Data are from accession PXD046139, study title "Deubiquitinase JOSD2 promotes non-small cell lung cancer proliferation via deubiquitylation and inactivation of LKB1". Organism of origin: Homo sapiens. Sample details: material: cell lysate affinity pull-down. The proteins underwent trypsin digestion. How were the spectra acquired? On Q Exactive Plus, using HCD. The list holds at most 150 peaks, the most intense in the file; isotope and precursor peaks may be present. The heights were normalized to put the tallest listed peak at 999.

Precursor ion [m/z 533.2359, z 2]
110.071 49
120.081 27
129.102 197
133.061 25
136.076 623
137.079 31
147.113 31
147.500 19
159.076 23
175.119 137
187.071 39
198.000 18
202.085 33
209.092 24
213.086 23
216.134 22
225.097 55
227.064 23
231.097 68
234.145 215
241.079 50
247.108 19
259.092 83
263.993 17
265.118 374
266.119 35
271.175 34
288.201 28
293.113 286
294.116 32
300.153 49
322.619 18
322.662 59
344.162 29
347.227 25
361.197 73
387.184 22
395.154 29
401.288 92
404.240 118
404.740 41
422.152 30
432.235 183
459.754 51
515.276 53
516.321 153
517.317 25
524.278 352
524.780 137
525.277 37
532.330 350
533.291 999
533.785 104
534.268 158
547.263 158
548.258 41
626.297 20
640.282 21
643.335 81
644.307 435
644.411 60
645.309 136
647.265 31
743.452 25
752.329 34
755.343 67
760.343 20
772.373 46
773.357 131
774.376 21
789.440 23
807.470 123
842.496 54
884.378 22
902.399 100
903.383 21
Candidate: YEEPN(deam)AWR
P(correct): 99%
PTMs: deamidation on N5 | Monoisotopic mass: 1064.4563 Da | Mass error: +0.9 ppm | Bond coverage: 7 of 7 | Taxon: Homo sapiens | Measured neutral mass: 1064.457 Da | Order not fixed by the main ion series: none
Peak annotations:
136.076,imm Y
137.079,imm Y+i
159.076,int(N(deam)A-CO)
175.119,y1
187.071,int(N(deam)A)
213.086,int(PN(deam))
231.097,int(EE-CO)
241.079,int(EE-H2O)
259.092,int(EE)
265.118,a2
266.119,a2+i
293.113,b2
294.116,b2+i
322.662,y5(2+)
361.197,y2
387.184,y6(2+)
422.152,b3
432.235,y3
547.263,y4
644.307,y5
645.309,y5+i
755.343,y6-H2O
773.357,y6
884.378,y7-H2O
902.399,y7